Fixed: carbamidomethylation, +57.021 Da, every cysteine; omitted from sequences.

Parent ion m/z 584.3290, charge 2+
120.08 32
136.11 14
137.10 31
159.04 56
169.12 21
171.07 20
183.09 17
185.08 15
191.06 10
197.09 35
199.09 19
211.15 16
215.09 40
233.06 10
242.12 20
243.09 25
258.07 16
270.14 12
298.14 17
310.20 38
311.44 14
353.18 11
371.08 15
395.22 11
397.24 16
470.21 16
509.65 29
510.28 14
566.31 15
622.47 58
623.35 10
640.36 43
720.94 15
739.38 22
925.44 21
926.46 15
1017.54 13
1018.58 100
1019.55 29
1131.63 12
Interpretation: LEWVGLVESK(+8.01)
Certainty: very high
Not ruled out: nothing close
Chemical formula: C48[13C]6H86N10[15N]2O16 | Precursor error: +0.7 ppm | Explained intensity: 36% | Cleavages seen: 6 of 9 | Precursor neutral mass: 1166.643 Da
Interpreted peaks: 137.10 y1-H2O; 159.04 W immonium; 215.09 a2; 242.12 y2; 243.09 b2; 353.18 y3-H2O; 371.08 y3; 470.21 y4; 510.28 b4-H2O; 566.31 y5-NH3; 640.36 y6; 739.38 y7; 925.44 y8; 926.46 b8

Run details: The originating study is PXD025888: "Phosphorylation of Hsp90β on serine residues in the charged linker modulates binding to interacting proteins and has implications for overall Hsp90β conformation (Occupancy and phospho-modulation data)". Taxon: Homo sapiens. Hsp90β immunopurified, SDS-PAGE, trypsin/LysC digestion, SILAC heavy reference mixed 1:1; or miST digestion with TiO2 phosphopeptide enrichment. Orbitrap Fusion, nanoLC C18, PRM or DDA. Spectra were acquired on Orbitrap Fusion. Fragment masses are of low resolution, good to about 0.5 m/z.